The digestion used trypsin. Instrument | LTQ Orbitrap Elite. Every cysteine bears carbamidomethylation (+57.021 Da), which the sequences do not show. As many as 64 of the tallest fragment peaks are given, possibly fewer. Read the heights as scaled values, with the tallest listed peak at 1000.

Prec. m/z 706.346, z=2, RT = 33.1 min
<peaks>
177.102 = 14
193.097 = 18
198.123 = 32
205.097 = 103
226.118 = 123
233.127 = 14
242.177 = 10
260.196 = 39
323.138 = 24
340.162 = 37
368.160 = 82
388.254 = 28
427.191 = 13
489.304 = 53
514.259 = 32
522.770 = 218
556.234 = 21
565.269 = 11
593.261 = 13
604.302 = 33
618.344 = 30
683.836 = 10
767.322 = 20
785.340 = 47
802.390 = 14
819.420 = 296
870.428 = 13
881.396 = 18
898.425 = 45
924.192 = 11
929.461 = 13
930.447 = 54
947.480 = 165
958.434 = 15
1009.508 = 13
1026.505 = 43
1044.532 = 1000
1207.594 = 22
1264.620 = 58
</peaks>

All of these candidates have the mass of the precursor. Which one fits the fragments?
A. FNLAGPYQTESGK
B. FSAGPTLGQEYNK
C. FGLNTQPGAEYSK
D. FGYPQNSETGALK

D fits best.

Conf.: 0.99
Labelled peaks:
* 177.102 = a2
* 198.123 = internal-PQ-CO
* 205.097 = b2
* 226.118 = internal-PQ
* 260.196 = y2
* 340.162 = a3
* 368.160 = b3
* 388.254 = y4
* 427.191 = internal-PQNS
* 489.304 = y5
* 514.259 = y10-NH3++
* 522.770 = y10++
* 556.234 = internal-PQNSE
* 604.302 = y11++
* 618.344 = y6
* 802.390 = y8-NH3
* 819.420 = y8
* 929.461 = y9-H2O
* 930.447 = y9-NH3
* 947.480 = y9
* 1044.532 = y10
* 1207.594 = y11
* 1264.620 = y12